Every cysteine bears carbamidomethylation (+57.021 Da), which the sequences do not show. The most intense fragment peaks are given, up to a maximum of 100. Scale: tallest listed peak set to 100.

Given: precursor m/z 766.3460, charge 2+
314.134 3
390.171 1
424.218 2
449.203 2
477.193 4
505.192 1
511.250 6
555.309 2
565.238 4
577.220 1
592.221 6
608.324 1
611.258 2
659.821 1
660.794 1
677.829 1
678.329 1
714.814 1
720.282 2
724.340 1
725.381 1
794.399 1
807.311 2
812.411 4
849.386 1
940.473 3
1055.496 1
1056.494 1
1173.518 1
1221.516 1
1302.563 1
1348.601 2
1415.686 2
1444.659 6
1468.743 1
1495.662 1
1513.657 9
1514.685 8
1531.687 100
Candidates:
- SPEYDQSTLSNYK | secure, 99%
Mods: none
Formula: C66H98N16O26
Calculated monoisotopic mass: 1530.6838 Da
Precursor error: -4.2 ppm
Cleavages seen: 8 of 12
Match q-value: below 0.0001
Taxon: Saccharomyces cerevisiae
Labelled peaks:
b3 314.134
y3 424.218
a4 449.203
b4 477.193
internal PEYD 505.192
y4 511.250
b5 592.221
b6 720.282
y6 725.381
y7-H2O 794.399
b7 807.311
y7 812.411
y8 940.473
y9 1055.496
y9 isotope 1056.494
y12 1444.659
precursor 1531.687

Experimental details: The origin of the sample is Saccharomyces cerevisiae. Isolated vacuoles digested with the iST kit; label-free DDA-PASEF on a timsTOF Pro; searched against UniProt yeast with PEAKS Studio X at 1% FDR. Sample details: strain: BY4741; material: isolated vacuoles; genotype: wild type; time: stationary phase. Protein cleavage by trypsin. What were the spectra measured on? timsTOF Pro.